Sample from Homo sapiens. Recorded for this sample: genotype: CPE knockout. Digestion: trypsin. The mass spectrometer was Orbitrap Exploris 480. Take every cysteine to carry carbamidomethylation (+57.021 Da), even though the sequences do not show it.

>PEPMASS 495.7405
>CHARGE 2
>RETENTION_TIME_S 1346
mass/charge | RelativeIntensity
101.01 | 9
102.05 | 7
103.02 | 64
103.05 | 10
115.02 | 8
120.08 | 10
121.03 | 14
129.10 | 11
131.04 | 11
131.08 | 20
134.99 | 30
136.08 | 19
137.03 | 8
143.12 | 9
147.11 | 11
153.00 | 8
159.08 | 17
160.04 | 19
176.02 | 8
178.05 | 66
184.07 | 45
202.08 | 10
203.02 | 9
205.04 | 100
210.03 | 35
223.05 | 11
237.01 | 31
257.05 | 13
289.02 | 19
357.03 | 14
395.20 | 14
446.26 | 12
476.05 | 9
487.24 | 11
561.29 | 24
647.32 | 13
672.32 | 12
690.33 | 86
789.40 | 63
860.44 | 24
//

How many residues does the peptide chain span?
A total of 9 residues.

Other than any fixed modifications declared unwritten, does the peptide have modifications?
Yes, the peptide has carbamylation on the N-terminus.

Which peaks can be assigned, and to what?
147.11 y1, 446.26 y4, 561.29 y5, 690.33 y6, 789.40 y7, 395.20 y7^2, 860.44 y8, 131.04 b1, 202.08 b2, 129.10 y1-H2O, 672.32 y6-H2O, 184.07 b2-H2O, 103.05 a1, 102.05 immonium E

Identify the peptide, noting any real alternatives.
* (carb)-SAVEDEGLK (prob. 85%)

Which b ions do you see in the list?
b1 and b2.

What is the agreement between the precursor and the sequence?
Calculated m/z: 495.7406; error: -0.1 ppm.

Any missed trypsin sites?
Missed sites: 0.

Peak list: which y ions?
y1, y4, y5, y6, y7 and y8.